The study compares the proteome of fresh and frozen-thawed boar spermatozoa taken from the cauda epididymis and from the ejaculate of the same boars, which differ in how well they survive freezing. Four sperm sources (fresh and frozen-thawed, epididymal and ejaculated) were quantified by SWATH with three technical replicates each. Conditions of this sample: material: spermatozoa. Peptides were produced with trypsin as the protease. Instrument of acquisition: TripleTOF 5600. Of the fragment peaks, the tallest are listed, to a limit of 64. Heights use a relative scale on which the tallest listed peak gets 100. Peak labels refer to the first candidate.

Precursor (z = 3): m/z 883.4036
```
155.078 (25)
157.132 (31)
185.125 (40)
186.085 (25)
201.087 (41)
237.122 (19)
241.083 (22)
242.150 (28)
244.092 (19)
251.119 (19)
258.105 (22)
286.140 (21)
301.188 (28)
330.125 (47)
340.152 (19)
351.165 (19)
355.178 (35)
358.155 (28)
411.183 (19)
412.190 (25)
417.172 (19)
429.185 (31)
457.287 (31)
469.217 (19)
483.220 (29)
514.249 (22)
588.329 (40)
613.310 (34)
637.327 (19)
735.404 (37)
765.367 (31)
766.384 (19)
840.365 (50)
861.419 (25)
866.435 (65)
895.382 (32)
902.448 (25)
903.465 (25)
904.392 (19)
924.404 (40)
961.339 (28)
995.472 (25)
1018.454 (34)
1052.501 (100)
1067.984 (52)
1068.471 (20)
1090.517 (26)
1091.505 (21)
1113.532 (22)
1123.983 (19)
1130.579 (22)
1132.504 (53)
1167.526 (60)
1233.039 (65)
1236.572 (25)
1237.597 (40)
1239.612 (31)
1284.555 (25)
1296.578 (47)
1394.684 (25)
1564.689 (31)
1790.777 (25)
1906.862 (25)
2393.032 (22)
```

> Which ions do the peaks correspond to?
y3 +PGK (301.188) | y4 +R (457.287) | y5 +M (588.329) | y6 +F (735.404) | y7 +M (866.435) | y8 +E (995.472) | y9 +G (1052.501) | y10 +D (1167.526) | y11 +E (1296.578) | y14 +GPN (1564.689) | y15^2+ +D (840.365) | y16^2+ +Q (904.392) | y17 +V (1906.862) | y18^2+ +E (1018.454) | y19^2+ +V (1067.984) | y20^2+ +E (1132.504) | y21 +E (2393.032) | b2 +AL (185.125) | b5 +AEE (514.249) | b6 +V (613.310) | y16-NH3 (1790.777) | y16-H2O^2+ (895.382) | y20-NH3^2+ (1123.983) | a2 (157.132) | internal AE (201.087) | internal QD (244.092)

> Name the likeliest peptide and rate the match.
1. ALAEEVEVQDGPNEDGEMFMRPGK, secure

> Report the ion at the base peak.
For m/z 1052.501, the assignment is y9: the last 9 residues (GEMFMRPGK), charge 1+.

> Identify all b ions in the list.
b2, b5 and b6.